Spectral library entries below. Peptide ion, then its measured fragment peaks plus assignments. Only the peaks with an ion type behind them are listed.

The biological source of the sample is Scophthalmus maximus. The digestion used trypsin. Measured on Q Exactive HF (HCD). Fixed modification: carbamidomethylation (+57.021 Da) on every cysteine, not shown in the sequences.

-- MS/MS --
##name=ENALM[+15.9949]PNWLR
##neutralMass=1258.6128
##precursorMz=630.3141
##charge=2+
    157.134|175 [internal-AL-CO]
    159.093|182 [immonium W]
    175.119|1119 [y1]
    185.129|165 [internal-AL]
    212.104|146 [internal-PN]
    216.099|227 [a2]
    226.082|985 [b2-H2O]
    244.093|1122 [b2]
    261.127|316 [internal-LM[+15.9949]]
    288.203|599 [y2]
    297.119|1311 [b3-H2O]
    298.107|135 [b3-NH3]
    299.171|172 [internal-NAL]
    315.130|1714 [b3]
    332.165|132 [internal-ALM[+15.9949]]
    398.179|126 [internal-PNW]
    400.216|178 [a4]
    410.204|1510 [b4-H2O]
    416.710|359 [y6++]
    428.210|426 [b4]
    446.204|137 [internal-NALM[+15.9949]]
    474.281|296 [y3]
    557.243|298 [b5-H2O]
    571.298|138 [y4-NH3]
    575.247|143 [b5]
    588.322|169 [y4]
    598.315|576 [parent-CH4SO++]
    668.353|430 [y5-NH3]
    685.378|10000 [y5]
    768.417|1414 [y6-CH4SO]
    832.414|3054 [y6]
    881.500|828 [y7-CH4SO]
    945.499|1201 [y7]
    952.535|678 [y8-CH4SO]
    1016.535|881 [y8]
Posterior probability: 99%

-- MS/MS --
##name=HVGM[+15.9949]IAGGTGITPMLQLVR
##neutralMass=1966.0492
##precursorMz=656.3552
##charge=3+
    110.071|2657 [immonium H]
    175.119|3347 [y1]
    428.757|3453 [y7++]
    440.210|1044 [b10-H2O++]
    479.284|2302 [y8++]
    515.331|1180 [y4]
    554.274|1224 [b5]
    556.282|1111 [b12++]
    625.312|1850 [b6]
    628.419|1612 [y5]
    650.348|1162 [parent-H2O+++]
    739.359|1110 [b8]
    759.454|1118 [y6]
    822.389|843 [b9-H2O]
    856.509|10000 [y7]
    897.421|3639 [b10]
    957.559|3249 [y8]
    1010.513|1272 [b11]
Posterior probability: 99%